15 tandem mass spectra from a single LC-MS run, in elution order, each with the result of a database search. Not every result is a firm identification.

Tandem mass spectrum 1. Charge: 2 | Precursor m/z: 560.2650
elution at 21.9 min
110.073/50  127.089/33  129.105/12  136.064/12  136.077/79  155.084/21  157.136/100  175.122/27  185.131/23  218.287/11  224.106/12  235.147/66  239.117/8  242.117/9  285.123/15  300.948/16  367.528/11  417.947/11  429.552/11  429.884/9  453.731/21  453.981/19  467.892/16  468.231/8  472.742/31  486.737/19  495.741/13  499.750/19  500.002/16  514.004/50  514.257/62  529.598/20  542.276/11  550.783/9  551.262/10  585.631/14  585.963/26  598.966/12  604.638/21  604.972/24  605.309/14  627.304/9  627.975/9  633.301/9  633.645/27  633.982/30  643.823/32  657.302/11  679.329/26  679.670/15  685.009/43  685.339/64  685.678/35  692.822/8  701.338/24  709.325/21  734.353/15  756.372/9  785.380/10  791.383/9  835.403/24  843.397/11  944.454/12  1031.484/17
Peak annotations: 285.123 is y2 +HE, 605.309 is b5, 734.353 is b6 +E, 835.403 is b7 +T, 486.737 is b8^2 +H, 551.262 is parent-H2O^2, 110.073 is imm. H, 136.077 is imm. Y
Proposed peptide: YSRPTETHE
Est. probability: 0.45
Next best: another sequence or form - 0.55

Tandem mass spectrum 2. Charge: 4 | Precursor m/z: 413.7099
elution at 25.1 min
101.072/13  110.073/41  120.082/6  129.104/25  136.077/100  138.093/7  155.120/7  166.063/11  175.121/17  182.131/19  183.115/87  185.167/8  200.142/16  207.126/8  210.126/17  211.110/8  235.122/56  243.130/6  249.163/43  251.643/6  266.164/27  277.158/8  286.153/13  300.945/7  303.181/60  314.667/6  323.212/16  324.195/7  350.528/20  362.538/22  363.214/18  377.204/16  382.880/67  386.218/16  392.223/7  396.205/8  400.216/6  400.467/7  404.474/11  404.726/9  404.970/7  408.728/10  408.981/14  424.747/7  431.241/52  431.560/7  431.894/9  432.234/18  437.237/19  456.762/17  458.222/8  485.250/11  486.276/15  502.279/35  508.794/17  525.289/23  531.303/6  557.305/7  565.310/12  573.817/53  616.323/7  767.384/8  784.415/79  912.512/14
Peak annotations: no assignments
Proposed peptide: unassigned

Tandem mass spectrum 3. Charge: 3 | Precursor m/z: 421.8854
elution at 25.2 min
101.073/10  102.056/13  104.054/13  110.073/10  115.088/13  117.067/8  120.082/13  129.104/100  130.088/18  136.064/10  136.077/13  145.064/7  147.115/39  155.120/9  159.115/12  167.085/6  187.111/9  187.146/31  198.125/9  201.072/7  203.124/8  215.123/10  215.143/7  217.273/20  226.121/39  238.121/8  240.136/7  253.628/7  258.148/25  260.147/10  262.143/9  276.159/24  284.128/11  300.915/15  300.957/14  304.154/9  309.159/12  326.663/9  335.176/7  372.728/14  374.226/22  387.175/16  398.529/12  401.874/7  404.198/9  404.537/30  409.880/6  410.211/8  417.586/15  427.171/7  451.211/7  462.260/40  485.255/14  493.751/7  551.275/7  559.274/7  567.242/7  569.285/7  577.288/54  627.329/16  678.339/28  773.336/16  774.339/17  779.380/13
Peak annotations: 147.115 is y1 +K, 276.159 is y2 +E, 462.260 is y4 +SV, 577.288 is y5 +D, 678.339 is y6 +T, 779.380 is y7 +T, 260.147 is b2 +KM, 485.255 is b4 +PQ, 559.274 is b10^2, 129.104 is y1-H2O, 130.088 is y1-NH3, 258.148 is y2-H2O, 493.751 is y9-H2O^2, 569.285 is b5-NH3, 335.176 is b6-H2O^2, 101.073 is imm. Q, 102.056 is imm. E, 104.054 is imm. M
Proposed peptide: KMPQTTDSVEK
Est. probability: 0.99
Formula: C52H90N14O20S
Explained intensity: 43%

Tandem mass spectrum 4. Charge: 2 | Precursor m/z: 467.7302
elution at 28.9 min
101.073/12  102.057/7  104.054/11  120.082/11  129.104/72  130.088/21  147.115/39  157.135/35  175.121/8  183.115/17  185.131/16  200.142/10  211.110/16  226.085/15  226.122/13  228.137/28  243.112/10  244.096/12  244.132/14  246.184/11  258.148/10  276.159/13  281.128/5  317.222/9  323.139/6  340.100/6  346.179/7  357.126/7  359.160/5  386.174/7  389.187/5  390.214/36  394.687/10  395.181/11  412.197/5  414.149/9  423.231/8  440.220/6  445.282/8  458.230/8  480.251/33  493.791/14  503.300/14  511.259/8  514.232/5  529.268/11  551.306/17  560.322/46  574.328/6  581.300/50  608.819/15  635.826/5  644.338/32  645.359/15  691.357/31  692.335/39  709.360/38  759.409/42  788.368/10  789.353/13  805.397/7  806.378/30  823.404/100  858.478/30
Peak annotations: no assignments
Proposed peptide: not identified

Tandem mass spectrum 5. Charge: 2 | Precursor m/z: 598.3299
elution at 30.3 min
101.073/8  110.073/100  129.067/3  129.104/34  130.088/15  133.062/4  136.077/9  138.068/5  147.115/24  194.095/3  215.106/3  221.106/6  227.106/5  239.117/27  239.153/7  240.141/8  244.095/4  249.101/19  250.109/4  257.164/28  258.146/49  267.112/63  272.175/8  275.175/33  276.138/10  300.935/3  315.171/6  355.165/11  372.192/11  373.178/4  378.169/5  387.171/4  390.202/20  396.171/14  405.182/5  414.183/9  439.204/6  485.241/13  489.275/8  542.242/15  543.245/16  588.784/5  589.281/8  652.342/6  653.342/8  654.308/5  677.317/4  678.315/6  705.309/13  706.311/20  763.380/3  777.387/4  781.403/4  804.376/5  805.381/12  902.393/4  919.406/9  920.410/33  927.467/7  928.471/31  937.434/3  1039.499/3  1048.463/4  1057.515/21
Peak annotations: no assignments
Proposed peptide: none found

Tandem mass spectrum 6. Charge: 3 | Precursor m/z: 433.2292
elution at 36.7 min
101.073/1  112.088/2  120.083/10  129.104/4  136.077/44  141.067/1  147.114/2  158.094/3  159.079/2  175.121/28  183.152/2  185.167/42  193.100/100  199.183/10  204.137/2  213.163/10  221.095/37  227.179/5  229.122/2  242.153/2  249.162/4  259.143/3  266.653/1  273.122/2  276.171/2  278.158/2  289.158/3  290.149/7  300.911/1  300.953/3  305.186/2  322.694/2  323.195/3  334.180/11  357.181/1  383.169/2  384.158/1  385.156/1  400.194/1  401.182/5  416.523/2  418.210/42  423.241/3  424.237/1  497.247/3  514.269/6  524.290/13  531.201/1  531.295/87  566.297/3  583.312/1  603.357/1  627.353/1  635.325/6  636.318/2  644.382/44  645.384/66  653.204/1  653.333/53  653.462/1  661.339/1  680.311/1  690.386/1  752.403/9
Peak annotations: 147.114 is y1 +K, 204.137 is y2 +G, 305.186 is y3 +T, 566.297 is y5 +NF, 514.269 is b5, 661.339 is b6 +F, 497.247 is b9^2 +ANF, 129.104 is y1-H2O, 120.083 is imm. F
Proposed peptide: KAAENFANFTGK
Est. probability: 0.90
Formula: C58H88N16O18
Explained intensity: 5%

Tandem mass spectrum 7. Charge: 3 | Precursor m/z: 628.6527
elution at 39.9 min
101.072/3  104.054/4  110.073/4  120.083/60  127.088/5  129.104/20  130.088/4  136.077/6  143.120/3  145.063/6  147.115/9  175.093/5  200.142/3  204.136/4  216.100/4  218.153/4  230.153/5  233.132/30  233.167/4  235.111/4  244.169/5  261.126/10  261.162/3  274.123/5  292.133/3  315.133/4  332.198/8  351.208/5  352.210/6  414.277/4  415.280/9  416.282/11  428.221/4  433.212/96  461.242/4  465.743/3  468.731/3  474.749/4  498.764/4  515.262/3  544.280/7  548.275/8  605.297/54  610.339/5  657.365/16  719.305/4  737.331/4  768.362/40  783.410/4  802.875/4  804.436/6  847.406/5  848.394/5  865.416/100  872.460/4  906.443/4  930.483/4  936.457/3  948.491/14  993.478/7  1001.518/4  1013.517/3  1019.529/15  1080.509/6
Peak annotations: 147.115 is y1 +K, 218.153 is y2 +A, 332.198 is y3 +N, 461.242 is y4 +E, 548.275 is y5 +S, 605.297 is y6 +G, 768.362 is y7 +Y, 865.416 is y8 +P, 433.212 is y8^2, 936.457 is y9 +A, 468.731 is y9^2, 993.478 is y10 +G, 1080.509 is y11 +S, 230.153 is b2 +TK, 544.280 is b5 +QDA, 657.365 is b6 +L, 804.436 is b7 +F, 948.491 is b9 +SG, 474.749 is b9^2, 1019.529 is b10 +A, 129.104 is y1-H2O, 130.088 is y1-NH3, 200.142 is y2-H2O, 847.406 is y8-H2O, 848.394 is y8-NH3, 930.483 is b9-H2O, 465.743 is b9-H2O^2, 1001.518 is b10-H2O, 145.063 is internal SG, 216.100 is internal SGA, 233.132 is internal PY-CO, 233.167 is internal LF-CO, 235.111 is internal FS, 261.126 is internal PY, 261.162 is internal LF, 274.123 is internal FSG-H2O, 292.133 is internal FSG, 315.133 is internal QDA, 428.221 is internal QDAL, 101.072 is imm. Q, 120.083 is imm. F, 136.077 is imm. Y
Proposed peptide: TKQDALFSGAPYGSENAK
Est. probability: 0.99
Formula: C82H126N22O29
Explained intensity: 85%
Protein match: dextransucrase (KIJ07_01180, A0ABS7V231)
Organism: Leuconostoc gelidum

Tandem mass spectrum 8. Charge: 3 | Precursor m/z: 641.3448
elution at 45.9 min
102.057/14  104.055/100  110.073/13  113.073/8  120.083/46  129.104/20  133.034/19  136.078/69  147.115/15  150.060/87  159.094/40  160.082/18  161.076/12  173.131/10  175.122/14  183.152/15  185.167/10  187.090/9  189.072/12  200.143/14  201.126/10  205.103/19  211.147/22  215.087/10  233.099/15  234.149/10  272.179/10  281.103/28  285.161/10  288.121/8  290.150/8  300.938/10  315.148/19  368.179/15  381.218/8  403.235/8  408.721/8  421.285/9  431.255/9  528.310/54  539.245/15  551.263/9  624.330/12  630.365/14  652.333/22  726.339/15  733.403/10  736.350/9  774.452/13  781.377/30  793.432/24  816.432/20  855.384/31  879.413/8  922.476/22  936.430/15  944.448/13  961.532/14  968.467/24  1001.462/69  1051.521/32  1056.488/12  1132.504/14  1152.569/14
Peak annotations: no assignments
Proposed peptide: unassigned

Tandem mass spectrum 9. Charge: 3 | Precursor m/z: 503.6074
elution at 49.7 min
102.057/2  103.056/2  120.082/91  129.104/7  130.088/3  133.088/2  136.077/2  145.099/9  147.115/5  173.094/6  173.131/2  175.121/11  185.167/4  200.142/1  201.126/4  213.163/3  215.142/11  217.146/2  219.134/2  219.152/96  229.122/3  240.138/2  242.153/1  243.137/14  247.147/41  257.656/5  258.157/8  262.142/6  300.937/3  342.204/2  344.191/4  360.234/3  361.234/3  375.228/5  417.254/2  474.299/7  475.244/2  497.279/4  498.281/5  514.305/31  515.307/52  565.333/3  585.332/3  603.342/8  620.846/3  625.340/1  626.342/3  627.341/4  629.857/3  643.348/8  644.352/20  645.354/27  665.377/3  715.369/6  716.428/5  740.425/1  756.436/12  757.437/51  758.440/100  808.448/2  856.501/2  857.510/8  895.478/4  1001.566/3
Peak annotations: no assignments
Proposed peptide: no peptide assigned

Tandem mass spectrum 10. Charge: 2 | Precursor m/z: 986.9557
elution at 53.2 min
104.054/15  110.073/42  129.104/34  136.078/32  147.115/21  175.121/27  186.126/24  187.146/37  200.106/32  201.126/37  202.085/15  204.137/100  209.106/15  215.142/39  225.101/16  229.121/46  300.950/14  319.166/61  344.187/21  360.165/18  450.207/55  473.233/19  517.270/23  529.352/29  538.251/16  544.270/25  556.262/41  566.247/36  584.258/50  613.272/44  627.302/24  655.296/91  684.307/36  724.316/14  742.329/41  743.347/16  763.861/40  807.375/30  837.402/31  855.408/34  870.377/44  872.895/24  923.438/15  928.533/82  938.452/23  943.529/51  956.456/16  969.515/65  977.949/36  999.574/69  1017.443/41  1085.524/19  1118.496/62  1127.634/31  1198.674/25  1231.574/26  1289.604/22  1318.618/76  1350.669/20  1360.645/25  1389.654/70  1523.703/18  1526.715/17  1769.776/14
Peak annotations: 147.115 is y1 +K, 204.137 is y2 +G, 319.166 is y3 +D, 450.207 is y4 +M, 613.272 is y5 +Y, 684.307 is y6 +A, 870.377 is y8 +GE, 1017.443 is y9 +F, 1118.496 is y10 +T, 1231.574 is y11 +L, 1318.618 is y12 +S, 1389.654 is y13 +A, 1526.715 is y14 +H, 763.861 is y14^2, 807.375 is y15^2 +S, 872.895 is y16^2 +M, 229.121 is b2 +DI, 360.165 is b3 +M, 584.258 is b5 +SH, 655.296 is b6 +A, 742.329 is b7 +S, 855.408 is b8 +L, 956.456 is b9 +T, 1289.604 is b12 +FGE, 1360.645 is b13 +A, 1523.703 is b14 +Y, 1769.776 is b16 +MD, 129.104 is y1-H2O, 186.126 is y2-H2O, 566.247 is b5-H2O, 724.316 is b7-H2O, 837.402 is b8-H2O, 938.452 is b9-H2O, 1085.524 is b10-H2O, 201.126 is a2, 556.262 is a5, 627.302 is a6, 977.949 is parent-H2O^2, 187.146 is internal LT-CO, 209.106 is internal HA, 215.142 is internal LT, 225.101 is internal SH, 104.054 is imm. M, 110.073 is imm. H, 136.078 is imm. Y
Proposed peptide: DIMSHASLTFGEAYMDGK
Est. probability: 0.99
Formula: C85H129N21O29S2
Explained intensity: 73%

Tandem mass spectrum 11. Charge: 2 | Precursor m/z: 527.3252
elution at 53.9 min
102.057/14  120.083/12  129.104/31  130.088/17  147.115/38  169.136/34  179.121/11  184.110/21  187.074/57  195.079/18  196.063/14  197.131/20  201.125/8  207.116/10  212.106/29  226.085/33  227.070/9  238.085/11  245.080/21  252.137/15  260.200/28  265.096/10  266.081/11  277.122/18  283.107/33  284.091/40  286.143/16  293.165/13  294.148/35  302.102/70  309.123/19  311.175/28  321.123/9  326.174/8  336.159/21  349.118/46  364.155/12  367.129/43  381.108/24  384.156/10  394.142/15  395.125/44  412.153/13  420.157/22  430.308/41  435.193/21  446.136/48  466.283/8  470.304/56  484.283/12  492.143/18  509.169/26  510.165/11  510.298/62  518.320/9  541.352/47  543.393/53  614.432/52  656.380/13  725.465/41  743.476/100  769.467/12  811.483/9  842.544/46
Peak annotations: 147.115 is y1 +K, 260.200 is y2 +L, 430.308 is y4 +GL, 543.393 is y5 +L, 614.432 is y6 +A, 743.476 is y7 +E, 842.544 is y8 +V, 470.304 is y9^2 +P, 212.106 is b2 +NP, 311.175 is b3 +V, 129.104 is y1-H2O, 130.088 is y1-NH3, 725.465 is y7-H2O, 195.079 is b2-NH3, 293.165 is b3-H2O, 294.148 is b3-NH3, 184.110 is a2, 518.320 is parent-H2O^2, 326.174 is internal PVE, 510.298 is internal PVEAL, 102.057 is imm. E
Proposed peptide: NPVEALGLLK
Est. probability: 0.99
Formula: C48H84N12O14
Explained intensity: 44%

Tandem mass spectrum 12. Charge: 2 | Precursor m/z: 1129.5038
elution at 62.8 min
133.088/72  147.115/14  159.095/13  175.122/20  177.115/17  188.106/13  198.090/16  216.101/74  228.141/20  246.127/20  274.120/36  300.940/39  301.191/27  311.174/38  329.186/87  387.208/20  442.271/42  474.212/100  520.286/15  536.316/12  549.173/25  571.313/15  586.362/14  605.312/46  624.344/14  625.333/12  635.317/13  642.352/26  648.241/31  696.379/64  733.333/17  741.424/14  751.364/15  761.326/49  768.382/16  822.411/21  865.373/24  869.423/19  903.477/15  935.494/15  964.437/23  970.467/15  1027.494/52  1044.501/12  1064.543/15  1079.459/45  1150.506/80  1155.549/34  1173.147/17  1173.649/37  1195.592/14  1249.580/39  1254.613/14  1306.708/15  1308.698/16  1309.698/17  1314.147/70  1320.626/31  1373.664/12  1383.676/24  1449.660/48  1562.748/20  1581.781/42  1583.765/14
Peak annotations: no assignments
Proposed peptide: no confident match

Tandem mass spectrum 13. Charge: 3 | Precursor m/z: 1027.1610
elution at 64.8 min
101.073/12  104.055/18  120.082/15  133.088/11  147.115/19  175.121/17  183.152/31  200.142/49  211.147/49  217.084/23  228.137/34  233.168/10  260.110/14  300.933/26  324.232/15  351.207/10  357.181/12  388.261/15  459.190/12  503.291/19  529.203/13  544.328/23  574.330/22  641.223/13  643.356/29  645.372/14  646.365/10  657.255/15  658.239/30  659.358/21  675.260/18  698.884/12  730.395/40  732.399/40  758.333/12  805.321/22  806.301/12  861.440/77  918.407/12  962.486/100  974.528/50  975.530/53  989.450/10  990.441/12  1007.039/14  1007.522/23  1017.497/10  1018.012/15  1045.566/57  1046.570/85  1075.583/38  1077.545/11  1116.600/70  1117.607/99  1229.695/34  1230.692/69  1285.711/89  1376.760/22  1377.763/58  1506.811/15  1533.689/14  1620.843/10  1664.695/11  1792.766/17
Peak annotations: no assignments
Proposed peptide: no peptide assigned

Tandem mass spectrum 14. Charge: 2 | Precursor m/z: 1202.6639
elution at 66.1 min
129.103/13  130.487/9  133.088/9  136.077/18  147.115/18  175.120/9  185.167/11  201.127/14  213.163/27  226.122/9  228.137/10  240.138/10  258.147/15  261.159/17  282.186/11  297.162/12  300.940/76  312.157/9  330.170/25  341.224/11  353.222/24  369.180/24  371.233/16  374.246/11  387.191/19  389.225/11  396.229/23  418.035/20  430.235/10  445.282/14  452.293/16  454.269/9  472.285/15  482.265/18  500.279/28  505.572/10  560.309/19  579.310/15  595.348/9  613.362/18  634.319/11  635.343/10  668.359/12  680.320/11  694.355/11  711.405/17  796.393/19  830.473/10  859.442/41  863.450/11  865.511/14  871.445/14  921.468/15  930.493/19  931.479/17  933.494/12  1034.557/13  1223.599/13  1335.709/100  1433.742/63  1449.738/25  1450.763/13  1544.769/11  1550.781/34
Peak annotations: no assignments
Proposed peptide: no peptide assigned

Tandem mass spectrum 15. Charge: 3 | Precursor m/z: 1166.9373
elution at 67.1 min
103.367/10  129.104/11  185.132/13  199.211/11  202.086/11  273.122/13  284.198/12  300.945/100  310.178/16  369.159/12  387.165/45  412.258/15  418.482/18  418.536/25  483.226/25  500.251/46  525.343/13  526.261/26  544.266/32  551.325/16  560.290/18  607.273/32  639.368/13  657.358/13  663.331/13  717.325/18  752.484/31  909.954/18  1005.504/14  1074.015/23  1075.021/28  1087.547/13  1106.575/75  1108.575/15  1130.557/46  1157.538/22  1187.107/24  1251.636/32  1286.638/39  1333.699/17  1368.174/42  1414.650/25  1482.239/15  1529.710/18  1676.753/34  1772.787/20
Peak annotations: no assignments
Proposed peptide: no confident match

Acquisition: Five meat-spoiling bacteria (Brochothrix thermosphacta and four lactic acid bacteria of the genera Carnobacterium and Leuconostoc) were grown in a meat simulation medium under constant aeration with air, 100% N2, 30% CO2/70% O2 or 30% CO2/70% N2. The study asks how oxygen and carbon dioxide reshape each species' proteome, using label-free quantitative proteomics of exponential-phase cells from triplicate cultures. Sample details: material: bacterial cells; medium: meat simulation medium; time: exponential growth phase. Digestion: trypsin. Recorded with HCD fragmentation (instrument: Q Exactive HF-X).